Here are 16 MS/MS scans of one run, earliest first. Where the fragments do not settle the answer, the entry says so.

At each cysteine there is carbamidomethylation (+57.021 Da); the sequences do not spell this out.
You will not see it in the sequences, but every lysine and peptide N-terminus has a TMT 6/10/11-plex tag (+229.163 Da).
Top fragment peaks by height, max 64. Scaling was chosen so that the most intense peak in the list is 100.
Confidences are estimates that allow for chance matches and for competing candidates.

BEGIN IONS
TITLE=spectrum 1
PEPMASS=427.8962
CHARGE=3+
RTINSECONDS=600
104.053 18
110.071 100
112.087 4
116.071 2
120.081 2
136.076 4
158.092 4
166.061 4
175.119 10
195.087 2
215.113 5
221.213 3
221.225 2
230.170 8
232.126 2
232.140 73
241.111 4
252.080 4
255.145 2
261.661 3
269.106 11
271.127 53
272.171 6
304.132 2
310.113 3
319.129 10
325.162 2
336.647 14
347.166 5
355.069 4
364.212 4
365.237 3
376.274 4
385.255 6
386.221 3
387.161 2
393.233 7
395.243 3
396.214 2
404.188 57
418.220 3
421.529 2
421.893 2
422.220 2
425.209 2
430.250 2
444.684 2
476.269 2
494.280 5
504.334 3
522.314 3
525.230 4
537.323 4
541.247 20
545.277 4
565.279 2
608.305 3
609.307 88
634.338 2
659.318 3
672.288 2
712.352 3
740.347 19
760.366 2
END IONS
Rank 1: AEDNTHIPR
Assignment confidence: confident
Explained intensity: 25% | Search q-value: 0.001
What each peak is:
y1 175.119
y2 272.171
y3 385.255
y4 522.314
y4²⁺ 261.661
b2 430.250
b3 545.277
b4 659.318
b5 760.366
y1-NH3 158.092
y2-NH3 255.145
parent-H2O³⁺ 421.893
parent-NH3³⁺ 422.220
imm. H 110.071
imm. R-NH3 112.087
whole tag 230.170
Likely co-fragmented peptide: YTDMHGDGR [z=3] - y2 232.140, y3 347.166, y4 404.188, b2 494.280, y5 541.247, b3 609.307, y6 672.288, b4 740.347

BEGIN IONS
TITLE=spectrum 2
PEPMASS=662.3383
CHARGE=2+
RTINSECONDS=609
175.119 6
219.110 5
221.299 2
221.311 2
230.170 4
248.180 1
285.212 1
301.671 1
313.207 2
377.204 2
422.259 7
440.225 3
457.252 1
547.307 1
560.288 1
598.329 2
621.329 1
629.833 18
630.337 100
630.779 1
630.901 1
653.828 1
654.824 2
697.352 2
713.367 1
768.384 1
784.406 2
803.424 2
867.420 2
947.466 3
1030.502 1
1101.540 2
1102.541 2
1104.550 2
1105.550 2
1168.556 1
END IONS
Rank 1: M(+15.99)YAAGQPGGAR
Assignment confidence: fairly confident
Explained intensity: 67% | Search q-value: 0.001
What each peak is:
y1 175.119
y5 457.252
y8 713.367
y9 784.406
y10 947.466
b1 377.204
b6 867.420
y5-NH3 440.225
b3-CH4SO 547.307
b6-CH4SO 803.424
parent-CH4SO²⁺ 630.337
parent-NH3²⁺ 653.828
whole tag 230.170

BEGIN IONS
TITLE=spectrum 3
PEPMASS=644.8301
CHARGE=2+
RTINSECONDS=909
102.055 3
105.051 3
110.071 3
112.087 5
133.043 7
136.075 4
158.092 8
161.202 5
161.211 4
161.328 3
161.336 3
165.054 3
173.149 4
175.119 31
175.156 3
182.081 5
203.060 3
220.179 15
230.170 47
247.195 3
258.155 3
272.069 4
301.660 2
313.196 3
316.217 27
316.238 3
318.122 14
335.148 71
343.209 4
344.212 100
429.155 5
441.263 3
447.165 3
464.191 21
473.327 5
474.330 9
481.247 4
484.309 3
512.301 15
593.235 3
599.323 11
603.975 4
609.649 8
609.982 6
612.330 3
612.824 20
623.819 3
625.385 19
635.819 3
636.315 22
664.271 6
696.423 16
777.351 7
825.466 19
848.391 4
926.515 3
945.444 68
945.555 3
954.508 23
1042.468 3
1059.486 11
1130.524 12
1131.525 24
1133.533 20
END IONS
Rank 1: NPALAEECR
Assignment confidence: confident
Explained intensity: 71% | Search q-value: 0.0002
What each peak is:
y1 175.119
y2 335.148
y3 464.191
y4 593.235
y5 664.271
y6 777.351
y7 848.391
y8 945.444
b1 344.212
b2 441.263
b3 512.301
b4 625.385
b5 696.423
b6 825.466
b7 954.508
y1-NH3 158.092
y2-NH3 318.122
y3-NH3 447.165
a1 316.217
a3 484.309
a7 926.515
parent-H2O²⁺ 635.819
parent-NH3²⁺ 636.315
imm. E 102.055
imm. R-NH3 112.087
imm. C(cam) 133.043
whole tag 230.170

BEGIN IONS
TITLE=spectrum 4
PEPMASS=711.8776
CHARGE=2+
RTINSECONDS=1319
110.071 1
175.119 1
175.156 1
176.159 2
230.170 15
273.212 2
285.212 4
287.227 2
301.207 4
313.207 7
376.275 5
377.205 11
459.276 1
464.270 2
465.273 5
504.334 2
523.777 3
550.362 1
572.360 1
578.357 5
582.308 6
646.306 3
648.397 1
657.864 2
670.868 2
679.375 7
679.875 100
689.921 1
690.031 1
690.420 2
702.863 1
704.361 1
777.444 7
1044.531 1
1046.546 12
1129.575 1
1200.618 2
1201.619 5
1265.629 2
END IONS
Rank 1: M(+15.99)PGDSWQK
Assignment confidence: confident
Explained intensity: 71% | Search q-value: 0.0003
What each peak is:
y1 376.275
y2 504.334
y4 777.444
y7 1046.546
y7²⁺ 523.777
b1 377.205
b4 646.306
b4-CH4SO 582.308
parent-CH4SO²⁺ 679.875
parent-H2O²⁺ 702.863
whole tag 230.170

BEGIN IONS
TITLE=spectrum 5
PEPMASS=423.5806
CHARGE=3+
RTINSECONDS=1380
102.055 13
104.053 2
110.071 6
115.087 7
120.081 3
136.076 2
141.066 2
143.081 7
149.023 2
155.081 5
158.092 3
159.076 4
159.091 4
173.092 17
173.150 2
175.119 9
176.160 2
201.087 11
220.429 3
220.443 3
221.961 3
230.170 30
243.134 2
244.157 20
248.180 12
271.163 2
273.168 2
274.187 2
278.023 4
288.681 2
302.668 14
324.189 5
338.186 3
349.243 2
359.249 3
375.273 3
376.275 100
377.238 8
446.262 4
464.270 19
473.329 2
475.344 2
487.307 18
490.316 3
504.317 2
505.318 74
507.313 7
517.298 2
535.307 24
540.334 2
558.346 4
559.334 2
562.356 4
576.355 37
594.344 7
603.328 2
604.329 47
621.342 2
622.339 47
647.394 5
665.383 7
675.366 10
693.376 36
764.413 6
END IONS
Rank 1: FSASAAEK
Assignment confidence: confident
Explained intensity: 84% | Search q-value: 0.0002
What each peak is:
y1 376.275
y2 505.318
y3 576.355
y3²⁺ 288.681
y4 647.394
b1 377.238
b2 464.270
b3 535.307
b4 622.339
b5 693.376
b6 764.413
y1-NH3 359.249
y2-H2O 487.307
y2-H2O²⁺ 244.157
y3-H2O 558.346
y3-NH3 559.334
b2-H2O 446.262
b3-H2O 517.298
b4-H2O 604.329
b5-H2O 675.366
a1 349.243
a3 507.313
a4 594.344
a5 665.383
int. AA-CO 115.087
int. SA-H2O 141.066
int. AA 143.081
int. SA 159.076
int. AE-CO 173.092
int. AE 201.087
imm. E 102.055
imm. F 120.081
whole tag 230.170

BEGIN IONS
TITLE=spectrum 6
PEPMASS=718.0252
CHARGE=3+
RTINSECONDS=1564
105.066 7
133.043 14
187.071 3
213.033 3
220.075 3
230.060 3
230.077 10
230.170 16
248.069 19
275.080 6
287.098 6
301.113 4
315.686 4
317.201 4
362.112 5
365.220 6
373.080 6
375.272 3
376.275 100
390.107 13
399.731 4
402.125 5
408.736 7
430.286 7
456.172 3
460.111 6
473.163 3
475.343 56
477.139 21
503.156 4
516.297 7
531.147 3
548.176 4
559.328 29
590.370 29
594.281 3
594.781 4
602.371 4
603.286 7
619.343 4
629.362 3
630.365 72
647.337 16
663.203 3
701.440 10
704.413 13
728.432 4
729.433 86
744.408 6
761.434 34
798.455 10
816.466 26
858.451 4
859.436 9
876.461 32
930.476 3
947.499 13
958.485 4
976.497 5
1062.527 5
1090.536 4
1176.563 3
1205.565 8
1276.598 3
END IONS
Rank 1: SLEAVSCNDADGNDVK
Assignment confidence: confident
Explained intensity: 86% | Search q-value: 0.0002
What each peak is:
y1 376.275
y2 475.343
y3 590.370
y4 704.413
y5 761.434
y6 876.461
y7 947.499
y8 1062.527
y9 1176.563
b1 317.201
b2 430.286
b3 559.328
b4 630.365
b5 729.433
b6 816.466
b7 976.497
b8 1090.536
b9 1205.565
b10 1276.598
y5-NH3 744.408
y6-H2O 858.451
y6-NH3 859.436
y7-NH3 930.476
b6-H2O 798.455
b7-H2O 958.485
a4 602.371
a5 701.440
int. DA 187.071
int. SC-CO 220.075
int. SC-H2O 230.060
int. ND 230.077
int. SC 248.069
int. CN 275.080
int. DGN 287.098
int. NDA 301.113
int. SCN 362.112
int. CND 390.107
int. DGND 402.125
int. SCND 477.139
imm. C(cam) 133.043
whole tag 230.170

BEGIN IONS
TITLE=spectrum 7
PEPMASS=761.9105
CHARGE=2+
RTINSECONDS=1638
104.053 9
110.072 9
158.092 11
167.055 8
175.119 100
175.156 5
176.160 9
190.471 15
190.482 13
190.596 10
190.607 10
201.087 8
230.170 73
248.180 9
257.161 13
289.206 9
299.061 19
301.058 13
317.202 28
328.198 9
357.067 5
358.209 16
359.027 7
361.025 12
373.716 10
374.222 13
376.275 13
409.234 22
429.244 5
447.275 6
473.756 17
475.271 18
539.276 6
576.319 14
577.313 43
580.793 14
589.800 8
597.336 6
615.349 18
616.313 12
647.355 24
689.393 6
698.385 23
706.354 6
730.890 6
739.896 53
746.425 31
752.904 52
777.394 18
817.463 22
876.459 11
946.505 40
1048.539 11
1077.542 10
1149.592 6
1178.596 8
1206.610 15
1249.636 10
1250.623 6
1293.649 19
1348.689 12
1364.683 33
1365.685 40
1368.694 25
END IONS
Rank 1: SGTTAVAEMTAVR
Assignment confidence: confident
Explained intensity: 56% | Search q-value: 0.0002
What each peak is:
y1 175.119
y5 577.313
y6 706.354
y7 777.394
y8 876.459
y10 1048.539
y11 1149.592
y12 1206.610
b1 317.202
b2 374.222
b3 475.271
b4 576.319
b5 647.355
b6 746.425
b7 817.463
b8 946.505
b9 1077.542
b10 1178.596
b11 1249.636
b12 1348.689
y1-NH3 158.092
y2-NH3 257.161
y3-NH3 328.198
y4-NH3 429.244
a1 289.206
a3 447.275
parent-H2O²⁺ 752.904
int. AE 201.087
imm. M 104.053
whole tag 230.170

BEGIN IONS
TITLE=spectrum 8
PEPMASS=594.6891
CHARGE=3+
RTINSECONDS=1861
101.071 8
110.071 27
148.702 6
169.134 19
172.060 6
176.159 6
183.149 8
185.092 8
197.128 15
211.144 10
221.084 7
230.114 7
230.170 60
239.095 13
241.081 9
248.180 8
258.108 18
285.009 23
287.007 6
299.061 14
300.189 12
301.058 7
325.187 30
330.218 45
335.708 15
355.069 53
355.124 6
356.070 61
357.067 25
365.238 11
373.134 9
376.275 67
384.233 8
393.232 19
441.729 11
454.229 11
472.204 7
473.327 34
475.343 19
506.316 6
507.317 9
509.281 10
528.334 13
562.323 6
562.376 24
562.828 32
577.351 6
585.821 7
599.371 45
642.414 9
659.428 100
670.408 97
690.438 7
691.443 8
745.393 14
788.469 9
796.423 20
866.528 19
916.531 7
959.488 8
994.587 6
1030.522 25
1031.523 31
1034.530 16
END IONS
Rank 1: GLQAAPVQEPSVK
Assignment confidence: confident
Explained intensity: 45% | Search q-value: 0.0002
What each peak is:
y1 376.275
y2 475.343
y3 562.376
y4 659.428
y4²⁺ 330.218
y5 788.469
y6 916.531
b3 528.334
b4 599.371
b5 670.408
b7 866.528
b8 994.587
a5 642.414
int. PVQ 325.187
int. PVQE 454.229
imm. Q 101.071
whole tag 230.170

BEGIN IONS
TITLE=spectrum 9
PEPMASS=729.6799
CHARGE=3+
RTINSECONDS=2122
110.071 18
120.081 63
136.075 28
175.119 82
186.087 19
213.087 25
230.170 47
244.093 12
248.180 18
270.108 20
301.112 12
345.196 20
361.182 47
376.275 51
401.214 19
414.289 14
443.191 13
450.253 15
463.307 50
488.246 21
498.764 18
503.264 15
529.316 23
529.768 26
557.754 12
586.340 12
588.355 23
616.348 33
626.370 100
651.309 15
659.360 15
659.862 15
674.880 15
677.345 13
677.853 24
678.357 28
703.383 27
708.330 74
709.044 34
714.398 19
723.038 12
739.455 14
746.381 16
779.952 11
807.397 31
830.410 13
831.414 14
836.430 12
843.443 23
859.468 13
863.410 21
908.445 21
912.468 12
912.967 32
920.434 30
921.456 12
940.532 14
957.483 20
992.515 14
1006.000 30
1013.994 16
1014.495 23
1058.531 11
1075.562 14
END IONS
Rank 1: ESGLSCGPDFTVGYSPER
Assignment confidence: confident
Explained intensity: 36% | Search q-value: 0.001
What each peak is:
y1 175.119
y3 401.214
y4 488.246
y5 651.309
y6 708.330
y7 807.397
y8 908.445
b3 503.264
b4 616.348
b5 703.383
b6 863.410
b7 920.434
a4 588.355
int. GPD 270.108
imm. F 120.081
imm. Y 136.075
whole tag 230.170

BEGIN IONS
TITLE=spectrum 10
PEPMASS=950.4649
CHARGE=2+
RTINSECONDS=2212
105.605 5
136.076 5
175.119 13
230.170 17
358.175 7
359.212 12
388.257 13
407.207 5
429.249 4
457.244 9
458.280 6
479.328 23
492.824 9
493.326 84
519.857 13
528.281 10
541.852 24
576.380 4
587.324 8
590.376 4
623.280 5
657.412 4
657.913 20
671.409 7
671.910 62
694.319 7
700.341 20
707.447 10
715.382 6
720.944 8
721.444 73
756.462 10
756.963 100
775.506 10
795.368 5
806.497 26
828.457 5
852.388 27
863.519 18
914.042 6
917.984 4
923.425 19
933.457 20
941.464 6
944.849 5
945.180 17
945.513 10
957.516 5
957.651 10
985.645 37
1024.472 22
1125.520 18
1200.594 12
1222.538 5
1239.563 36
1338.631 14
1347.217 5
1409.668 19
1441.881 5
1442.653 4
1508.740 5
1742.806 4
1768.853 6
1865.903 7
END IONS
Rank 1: EVEQLEQDYSQFR
Assignment confidence: fairly confident
Explained intensity: 11% | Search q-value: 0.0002
What each peak is:
y1 175.119
y5 700.341
y11 1442.653
b1 359.212
b2 458.280
b3 587.324
b4 715.382
b6 957.516
b8 1200.594
parent-H2O²⁺ 941.464
imm. Y 136.076
whole tag 230.170
Likely co-fragmented peptide: STKPLPPYVAVNTTAGTASEMTR [z=3] - y3 407.207, y5 623.280, y6 694.319, b3 775.506, y7 795.368, y8 852.388, y9 923.425, b5 985.645, y10 1024.472, y11 1125.520, y12 1239.563, y13 1338.631, y14 1409.668, b9 1441.881, y15 1508.740, y17 1768.853, y18 1865.903

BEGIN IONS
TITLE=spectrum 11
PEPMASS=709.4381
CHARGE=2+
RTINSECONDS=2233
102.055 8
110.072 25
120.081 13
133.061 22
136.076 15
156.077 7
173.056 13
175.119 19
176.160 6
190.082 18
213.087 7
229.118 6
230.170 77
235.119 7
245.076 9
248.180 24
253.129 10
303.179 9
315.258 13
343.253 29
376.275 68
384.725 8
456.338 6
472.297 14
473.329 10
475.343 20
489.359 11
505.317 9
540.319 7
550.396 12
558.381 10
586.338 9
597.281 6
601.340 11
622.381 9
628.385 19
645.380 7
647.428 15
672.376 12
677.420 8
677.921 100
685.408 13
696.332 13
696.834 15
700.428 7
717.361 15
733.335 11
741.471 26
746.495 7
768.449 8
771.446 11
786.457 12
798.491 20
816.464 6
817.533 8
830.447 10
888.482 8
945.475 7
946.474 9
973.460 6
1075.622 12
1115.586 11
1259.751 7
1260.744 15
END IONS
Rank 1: ELLENTLK
Assignment confidence: tentative
Alternative assignments: LELENTLK (doubtful); LSSESPLVK (doubtful)
What each peak is, assuming the first:
y1 376.275
y2 489.359
b2 472.297
y5-NH3 816.464
parent-H2O²⁺ 700.428
imm. E 102.055
whole tag 230.170

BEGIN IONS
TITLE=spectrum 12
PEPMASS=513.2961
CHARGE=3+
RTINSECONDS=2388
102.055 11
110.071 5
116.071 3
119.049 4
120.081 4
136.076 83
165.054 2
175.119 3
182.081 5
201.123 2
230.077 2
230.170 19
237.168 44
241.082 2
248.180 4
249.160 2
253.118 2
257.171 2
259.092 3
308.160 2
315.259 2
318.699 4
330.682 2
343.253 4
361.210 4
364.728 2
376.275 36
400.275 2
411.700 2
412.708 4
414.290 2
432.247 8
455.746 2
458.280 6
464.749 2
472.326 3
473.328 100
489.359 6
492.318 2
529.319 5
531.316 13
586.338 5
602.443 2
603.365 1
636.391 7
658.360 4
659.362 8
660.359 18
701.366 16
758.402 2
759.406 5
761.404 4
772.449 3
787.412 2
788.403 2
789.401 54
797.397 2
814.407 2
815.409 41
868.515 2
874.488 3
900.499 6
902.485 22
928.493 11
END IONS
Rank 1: MAVEELYPK
Assignment confidence: confident
Explained intensity: 68% | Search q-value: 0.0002
What each peak is:
y1 376.275
y2 473.328
y2²⁺ 237.168
y3 636.391
y3²⁺ 318.699
b1 361.210
b2 432.247
b3 531.316
b4 660.359
b5 789.401
b6 902.485
a5 761.404
a6 874.488
int. EE-H2O 241.082
int. EE 259.092
imm. E 102.055
imm. Y 136.076
whole tag 230.170

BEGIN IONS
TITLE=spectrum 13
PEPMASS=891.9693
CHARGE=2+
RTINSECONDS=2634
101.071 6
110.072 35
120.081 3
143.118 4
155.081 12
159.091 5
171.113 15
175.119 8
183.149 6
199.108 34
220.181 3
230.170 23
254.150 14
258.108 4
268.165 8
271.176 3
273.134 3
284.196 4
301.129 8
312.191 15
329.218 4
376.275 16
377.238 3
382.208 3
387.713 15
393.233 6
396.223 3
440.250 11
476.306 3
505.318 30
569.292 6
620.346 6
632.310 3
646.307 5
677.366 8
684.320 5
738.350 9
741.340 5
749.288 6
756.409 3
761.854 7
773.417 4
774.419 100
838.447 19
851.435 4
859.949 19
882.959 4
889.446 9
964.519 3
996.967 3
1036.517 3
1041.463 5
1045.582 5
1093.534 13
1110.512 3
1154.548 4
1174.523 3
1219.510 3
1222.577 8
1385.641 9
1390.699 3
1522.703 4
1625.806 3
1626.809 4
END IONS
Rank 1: YTEDIIQGMSQIR
Assignment confidence: fairly confident
Explained intensity: 12% | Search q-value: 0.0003
What each peak is:
y1 175.119
y9 1045.582
y12 1390.699
b1 393.233
b4 738.350
b5 851.435
b6 964.519
y2-NH3 271.176
parent-H2O²⁺ 882.959
imm. Q 101.071
whole tag 230.170

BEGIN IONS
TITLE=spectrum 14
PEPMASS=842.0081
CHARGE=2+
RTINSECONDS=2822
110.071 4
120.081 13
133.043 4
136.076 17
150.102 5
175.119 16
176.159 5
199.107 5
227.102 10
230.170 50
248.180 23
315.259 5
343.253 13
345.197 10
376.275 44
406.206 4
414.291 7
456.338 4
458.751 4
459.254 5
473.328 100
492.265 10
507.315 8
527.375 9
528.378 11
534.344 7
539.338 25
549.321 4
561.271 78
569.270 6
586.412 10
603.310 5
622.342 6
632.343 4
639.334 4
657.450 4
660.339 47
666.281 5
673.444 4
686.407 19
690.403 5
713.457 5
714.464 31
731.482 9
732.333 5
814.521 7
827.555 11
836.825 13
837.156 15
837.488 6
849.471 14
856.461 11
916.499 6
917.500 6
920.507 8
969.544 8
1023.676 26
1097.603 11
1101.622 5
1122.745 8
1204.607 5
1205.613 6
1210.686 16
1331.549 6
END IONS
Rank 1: DTDVPVLGALPK
Assignment confidence: confident
Explained intensity: 55% | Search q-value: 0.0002
What each peak is:
y1 376.275
y2 473.328
y3 586.412
y4 657.450
y5 714.464
y6 827.555
y8 1023.676
y9 1122.745
b1 345.197
b3 561.271
b4 660.339
b6 856.461
b7 969.544
b9 1097.603
b10 1210.686
a4 632.343
whole tag 230.170

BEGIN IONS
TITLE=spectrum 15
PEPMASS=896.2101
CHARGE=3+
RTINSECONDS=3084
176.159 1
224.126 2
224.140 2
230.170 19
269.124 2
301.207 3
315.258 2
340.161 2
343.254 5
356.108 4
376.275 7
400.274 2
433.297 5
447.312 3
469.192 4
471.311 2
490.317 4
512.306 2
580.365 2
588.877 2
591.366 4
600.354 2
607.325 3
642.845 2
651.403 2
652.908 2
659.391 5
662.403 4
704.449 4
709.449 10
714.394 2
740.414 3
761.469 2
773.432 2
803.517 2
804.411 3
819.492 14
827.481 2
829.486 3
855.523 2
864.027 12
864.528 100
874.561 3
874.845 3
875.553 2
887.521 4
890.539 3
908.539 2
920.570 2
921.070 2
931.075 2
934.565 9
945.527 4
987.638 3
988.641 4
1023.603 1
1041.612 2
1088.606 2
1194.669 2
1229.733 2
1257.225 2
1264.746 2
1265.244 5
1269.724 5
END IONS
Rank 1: LGAENITLIDIQKPAAFGK
Assignment confidence: confident
Explained intensity: 31% | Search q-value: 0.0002
What each peak is:
y1 376.275
y2 433.297
y3 580.365
y4 651.403
y6 819.492
y7²⁺ 588.877
y8²⁺ 652.908
y9²⁺ 709.449
b1 343.254
b2 400.274
b3 471.311
b4 600.354
b5 714.394
b6 827.481
b8 1041.612
b10 1269.724
b13²⁺ 934.565
b8-H2O 1023.603
a1 315.258
parent-NH3³⁺ 890.539
whole tag 230.170
Likely co-fragmented peptide: AM(+15.99)LQDIAVLTGGK [z=2] - y3 490.317, y4 591.366, y5 704.449, y6 803.517, b5 804.411, y8 987.638

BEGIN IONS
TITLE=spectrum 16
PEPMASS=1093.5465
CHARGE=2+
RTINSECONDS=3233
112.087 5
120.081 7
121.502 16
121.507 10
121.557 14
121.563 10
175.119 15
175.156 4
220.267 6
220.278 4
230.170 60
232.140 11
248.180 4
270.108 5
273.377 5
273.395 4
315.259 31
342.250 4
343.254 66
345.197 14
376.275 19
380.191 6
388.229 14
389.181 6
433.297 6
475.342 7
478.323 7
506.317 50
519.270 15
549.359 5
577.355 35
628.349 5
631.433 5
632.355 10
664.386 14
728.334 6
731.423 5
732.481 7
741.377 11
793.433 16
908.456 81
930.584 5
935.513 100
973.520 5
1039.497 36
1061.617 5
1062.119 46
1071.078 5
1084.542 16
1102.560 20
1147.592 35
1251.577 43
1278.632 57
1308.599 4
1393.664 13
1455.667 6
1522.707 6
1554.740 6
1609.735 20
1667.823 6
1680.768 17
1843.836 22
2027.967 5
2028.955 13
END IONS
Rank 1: LYASEDMPDGFVIMGVGR
Assignment confidence: confident
Explained intensity: 75% | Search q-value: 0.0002
What each peak is:
y1 175.119
y2 232.140
y4 388.229
y5 519.270
y6 632.355
y7 731.423
y9 935.513
y11 1147.592
y12 1278.632
y13 1393.664
y14 1522.707
y15 1609.735
y16 1680.768
y17 1843.836
b1 343.254
b2 506.317
b3 577.355
b4 664.386
b5 793.433
b6 908.456
b7 1039.497
b9 1251.577
b10 1308.599
b11 1455.667
b12 1554.740
b13 1667.823
a1 315.259
a2 478.323
a3 549.359
parent-H2O²⁺ 1084.542
int. PDG 270.108
imm. R-NH3 112.087
imm. F 120.081
whole tag 230.170

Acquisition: Organism: Oceanidesulfovibrio marinus. Conditions of this sample: run type: fraction series; strain: CS1; material: cells. Digestion was done with trypsin. Acquired on Q Exactive Plus with HCD.